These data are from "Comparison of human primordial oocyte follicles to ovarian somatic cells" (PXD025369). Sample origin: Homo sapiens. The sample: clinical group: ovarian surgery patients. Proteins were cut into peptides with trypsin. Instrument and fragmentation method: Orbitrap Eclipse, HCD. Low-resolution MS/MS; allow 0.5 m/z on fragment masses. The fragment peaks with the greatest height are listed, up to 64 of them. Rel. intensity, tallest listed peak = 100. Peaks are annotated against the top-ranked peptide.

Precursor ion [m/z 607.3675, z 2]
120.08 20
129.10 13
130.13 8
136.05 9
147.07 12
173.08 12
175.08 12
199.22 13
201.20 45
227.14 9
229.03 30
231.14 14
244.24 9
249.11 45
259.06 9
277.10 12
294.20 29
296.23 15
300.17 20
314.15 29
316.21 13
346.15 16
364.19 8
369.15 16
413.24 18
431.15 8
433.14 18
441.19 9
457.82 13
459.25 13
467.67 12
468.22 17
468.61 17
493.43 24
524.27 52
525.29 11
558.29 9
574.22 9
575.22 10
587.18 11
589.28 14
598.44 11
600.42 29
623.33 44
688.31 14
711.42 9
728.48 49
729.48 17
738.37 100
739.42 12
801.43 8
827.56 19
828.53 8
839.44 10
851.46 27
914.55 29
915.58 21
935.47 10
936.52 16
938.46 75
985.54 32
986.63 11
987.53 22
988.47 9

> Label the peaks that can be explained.
ion	m/z
y1+ +K	147.07
y5+	600.42
y6+ +Q	728.48
y7+ +V	827.56
y8+ +S	914.55
y8++	457.82
y9+ +A	985.54
y9++	493.43
b2+ +DL	229.03
b3+ +A	300.17
y1-H2O+	129.10
y6-NH3+	711.42
b4-H2O+	369.15
b5-H2O+	468.22
a2+	201.20
prec-H2O++	598.44
y6+ 13C	729.48
y7+ 13C	828.53
y8+ 13C	915.58
y9+ 13C	986.63

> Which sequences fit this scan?
#1 DLASVQALLRK [0.99]

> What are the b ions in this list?
b2 and b3.

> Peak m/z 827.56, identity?
Ion: y7+. m/z: 827.56. Corresponds to the last 7 residues (VQALLRK), charge 1+.

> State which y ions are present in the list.
y1, y5, y6, y7, y8 and y9.